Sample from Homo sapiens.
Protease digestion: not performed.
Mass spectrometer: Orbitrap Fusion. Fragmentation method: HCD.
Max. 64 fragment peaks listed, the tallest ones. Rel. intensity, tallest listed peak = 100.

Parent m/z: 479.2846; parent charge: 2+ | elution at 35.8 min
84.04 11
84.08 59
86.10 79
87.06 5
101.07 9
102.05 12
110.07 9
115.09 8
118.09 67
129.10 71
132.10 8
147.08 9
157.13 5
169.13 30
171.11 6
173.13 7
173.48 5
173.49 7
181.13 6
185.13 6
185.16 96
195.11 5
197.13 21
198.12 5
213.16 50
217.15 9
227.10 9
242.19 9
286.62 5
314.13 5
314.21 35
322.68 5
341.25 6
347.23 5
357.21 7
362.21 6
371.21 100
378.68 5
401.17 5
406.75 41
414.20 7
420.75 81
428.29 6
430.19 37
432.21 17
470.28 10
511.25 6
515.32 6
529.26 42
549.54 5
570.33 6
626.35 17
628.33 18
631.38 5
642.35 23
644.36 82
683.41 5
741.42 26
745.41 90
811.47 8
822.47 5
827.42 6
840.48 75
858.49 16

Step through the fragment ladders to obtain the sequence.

The precursor is at m/z 479.2846, its charge is 2+, and its neutral mass is 956.555 Da.

From a start of water plus a proton (19.018), the y ions read from the C-terminal end:
y1 118.09: +99.07 = V
y2 217.15: +99.06 = V
y3 314.21: +97.06 = P
y 745.41: +431.20 = a gap, left open
y 858.49: +113.08 = L/I
Last y ion to whole peptide (MH+): 99.07 = V

b fragments, read from the N-terminus, starting with one proton (1.007):
b2 213.16: +212.15 = a gap that fits L/I + V (order open)
b3 341.25: +128.09 = K
b4 428.29: +87.04 = S
b5 515.32: +87.03 = S
b6 644.36: +129.04 = E
b7 741.42: +97.06 = P
b8 840.48: +99.06 = V
Remainder from the last b ion to MH+ minus water: 99.07 = V

The peptide assignment is VLKSSEPVV, for which the calculated mass is 956.554 Da. The mass differences alone cannot distinguish L from I.

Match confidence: very high
Annotation: Imm-E-H2O = 84.04, Imm-K-NH3 = 84.08, Imm-L/I = 86.10, Imm-E = 102.05, y1 = 118.09, int(PV-CO) = 169.13, a2 = 185.16, int(PV) = 197.13, b2 = 213.16, y2 = 217.15, int(EP) = 227.10, int(LK) = 242.19, int(SEP) = 314.13, y3 = 314.21, b6++ = 322.68, b3 = 341.25, b7-H2O++ = 362.21, b7++ = 371.21, int(SSEP) = 401.17, b8++ = 420.75, b4 = 428.29, int(KSSE) = 432.21, parent-H2O++ = 470.28, b5 = 515.32, b6-H2O = 626.35, b6 = 644.36, b7 = 741.42, y7 = 745.41, b8-H2O = 822.47, b8 = 840.48, y8 = 858.49